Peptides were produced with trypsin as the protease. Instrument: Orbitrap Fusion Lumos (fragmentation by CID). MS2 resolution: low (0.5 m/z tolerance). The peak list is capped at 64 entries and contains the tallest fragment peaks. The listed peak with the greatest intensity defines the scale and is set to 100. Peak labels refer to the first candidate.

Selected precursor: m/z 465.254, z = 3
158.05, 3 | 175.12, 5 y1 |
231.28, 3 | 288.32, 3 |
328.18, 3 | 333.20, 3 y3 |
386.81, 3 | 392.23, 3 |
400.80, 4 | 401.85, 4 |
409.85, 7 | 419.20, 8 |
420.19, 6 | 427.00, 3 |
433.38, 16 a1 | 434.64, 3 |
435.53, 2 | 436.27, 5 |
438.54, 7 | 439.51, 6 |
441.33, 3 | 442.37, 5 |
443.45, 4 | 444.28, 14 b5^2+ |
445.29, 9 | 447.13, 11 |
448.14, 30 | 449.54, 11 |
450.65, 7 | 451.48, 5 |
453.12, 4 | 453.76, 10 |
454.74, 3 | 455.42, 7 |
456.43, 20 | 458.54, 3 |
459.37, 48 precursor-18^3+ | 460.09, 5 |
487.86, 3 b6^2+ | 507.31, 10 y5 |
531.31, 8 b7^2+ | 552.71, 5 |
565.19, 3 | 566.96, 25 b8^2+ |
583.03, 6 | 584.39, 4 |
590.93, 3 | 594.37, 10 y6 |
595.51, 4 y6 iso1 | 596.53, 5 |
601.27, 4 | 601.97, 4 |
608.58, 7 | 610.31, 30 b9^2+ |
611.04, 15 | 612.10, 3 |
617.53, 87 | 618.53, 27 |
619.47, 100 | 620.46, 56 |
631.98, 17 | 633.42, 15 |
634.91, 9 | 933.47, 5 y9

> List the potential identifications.
[+304.2071]-RPNQSSSASR (99%)

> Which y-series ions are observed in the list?
y1, y3, y5, y6 and y9.

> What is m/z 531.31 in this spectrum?
m/z 531.31 is b7^2+: the first 7 residues (RPNQSSS), charge 2+.